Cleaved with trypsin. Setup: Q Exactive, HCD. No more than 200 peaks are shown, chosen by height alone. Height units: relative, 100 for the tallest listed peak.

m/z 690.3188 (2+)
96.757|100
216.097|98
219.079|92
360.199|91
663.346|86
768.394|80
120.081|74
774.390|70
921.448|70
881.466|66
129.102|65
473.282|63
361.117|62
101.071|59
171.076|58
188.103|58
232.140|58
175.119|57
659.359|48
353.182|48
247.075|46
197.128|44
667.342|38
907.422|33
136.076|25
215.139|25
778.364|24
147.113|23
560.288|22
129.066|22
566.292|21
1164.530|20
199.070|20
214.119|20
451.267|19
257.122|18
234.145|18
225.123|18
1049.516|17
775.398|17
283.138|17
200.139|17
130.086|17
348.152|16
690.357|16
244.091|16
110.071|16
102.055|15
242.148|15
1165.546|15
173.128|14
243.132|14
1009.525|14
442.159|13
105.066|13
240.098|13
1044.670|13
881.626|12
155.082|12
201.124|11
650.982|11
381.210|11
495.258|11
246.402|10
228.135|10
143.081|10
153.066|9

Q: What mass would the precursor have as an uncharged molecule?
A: By the relation M = (m/z − 1.00728) × 2, M is 1378.623 Da.

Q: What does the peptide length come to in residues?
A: Length: 11 residues.

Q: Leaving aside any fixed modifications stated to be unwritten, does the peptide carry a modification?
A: None to report.

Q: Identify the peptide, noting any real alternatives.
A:
1. NTDQFDWIQGR, 99%

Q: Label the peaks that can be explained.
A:
m/z 101.071: imm Q
m/z 120.081: imm F
m/z 175.119: y1
m/z 188.103: a2
m/z 199.070: b2-NH3
m/z 216.097: b2
m/z 232.140: y2
m/z 360.199: y3
m/z 442.159: b4-NH3
m/z 473.282: y4
m/z 659.359: y5
m/z 774.390: y6
m/z 775.398: y6 iso1
m/z 921.448: y7
m/z 1049.516: y8
m/z 1164.530: y9
Apparently also in the isolation window: DMNLEDPANFSK [z=2] - y1 147.113, y2 234.145, b2 247.075, b3 361.117, y3 381.210, y4 495.258, y5 566.292, y6 663.346